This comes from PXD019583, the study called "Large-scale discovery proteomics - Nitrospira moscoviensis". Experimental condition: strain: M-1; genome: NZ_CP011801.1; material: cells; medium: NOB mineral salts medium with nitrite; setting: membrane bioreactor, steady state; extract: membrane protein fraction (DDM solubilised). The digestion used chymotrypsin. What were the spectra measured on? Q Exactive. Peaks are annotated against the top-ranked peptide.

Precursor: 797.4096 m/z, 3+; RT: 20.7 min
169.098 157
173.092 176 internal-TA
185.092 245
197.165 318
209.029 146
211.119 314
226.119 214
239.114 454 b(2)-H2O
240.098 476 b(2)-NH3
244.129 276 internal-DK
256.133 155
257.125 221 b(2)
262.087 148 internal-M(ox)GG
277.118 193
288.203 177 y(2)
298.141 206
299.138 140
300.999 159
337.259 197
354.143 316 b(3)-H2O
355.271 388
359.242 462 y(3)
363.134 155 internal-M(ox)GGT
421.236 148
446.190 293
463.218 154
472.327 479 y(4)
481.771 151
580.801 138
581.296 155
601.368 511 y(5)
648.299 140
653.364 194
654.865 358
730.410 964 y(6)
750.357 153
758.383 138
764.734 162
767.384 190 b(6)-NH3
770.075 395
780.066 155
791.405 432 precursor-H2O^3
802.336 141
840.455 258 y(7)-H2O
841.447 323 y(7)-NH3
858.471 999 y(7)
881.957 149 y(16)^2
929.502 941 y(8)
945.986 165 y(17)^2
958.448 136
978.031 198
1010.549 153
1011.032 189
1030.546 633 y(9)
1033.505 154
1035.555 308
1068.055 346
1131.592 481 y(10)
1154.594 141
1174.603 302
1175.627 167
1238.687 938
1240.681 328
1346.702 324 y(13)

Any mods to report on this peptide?
Affirmative: oxidation on M8.

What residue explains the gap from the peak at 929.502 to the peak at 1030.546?
The residue matching the gap of 101.044 is threonine (T), residue mass 101.048.

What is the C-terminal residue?
The residue is leucine or isoleucine (L/I).

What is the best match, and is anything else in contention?
QQDKQRLM(ox)GGTTTAQEEIARL
Estimated probability: 99%